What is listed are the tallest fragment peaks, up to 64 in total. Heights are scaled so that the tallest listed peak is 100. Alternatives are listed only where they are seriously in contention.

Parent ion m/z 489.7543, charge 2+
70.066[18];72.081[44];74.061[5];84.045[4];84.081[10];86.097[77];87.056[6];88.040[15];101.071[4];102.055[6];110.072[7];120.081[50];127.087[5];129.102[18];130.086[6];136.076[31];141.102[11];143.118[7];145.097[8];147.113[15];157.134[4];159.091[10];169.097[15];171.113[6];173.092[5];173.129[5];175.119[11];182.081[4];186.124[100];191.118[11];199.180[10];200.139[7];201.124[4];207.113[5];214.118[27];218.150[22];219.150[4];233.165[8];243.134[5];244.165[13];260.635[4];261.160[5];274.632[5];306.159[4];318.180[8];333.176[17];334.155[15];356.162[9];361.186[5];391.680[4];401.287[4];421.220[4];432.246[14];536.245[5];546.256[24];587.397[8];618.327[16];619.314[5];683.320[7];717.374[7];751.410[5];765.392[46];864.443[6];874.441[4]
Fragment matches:
  147.113 y1 +K
  218.150 y2 +A
  333.176 y3 +D
  432.246 y4 +V
  618.327 y5 +W
  765.392 y6 +F
  214.118 b2 +NV
  361.186 b3 +F
  129.102 y1-H2O
  130.086 y1-NH3
  200.139 y2-H2O
  201.124 y2-NH3
  87.056 a1
  186.124 a2
  306.159 FW-CO internal
  334.155 FW internal
  72.081 Imm-V
  84.081 Imm-K-NH3
  88.040 Imm-D
  120.081 Imm-F
  159.091 Imm-W
Candidate: NVFWVDAK, 99%
Formula: C47H67N11O12
Calculated monoisotopic mass: 977.4971 Da
Share of listed intensity explained: 53%
Cleavages seen: 6 of 7
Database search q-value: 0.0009
Precursor neutral mass: 977.494 Da
Order taken from the database: N1-V2

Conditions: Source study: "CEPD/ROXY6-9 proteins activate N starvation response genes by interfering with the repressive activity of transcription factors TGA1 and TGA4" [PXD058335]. Sample species: Arabidopsis thaliana. Sample details: strain: Col-0; material: root; treatment: biotin 150 µM, 1 h; extract: streptavidin pull-down of biotinylated proteins. Protease: trypsin. Spectra from Q Exactive HF. Multiply charged fragments may be listed at their singly charged m/z, since the data were charge-deconvoluted.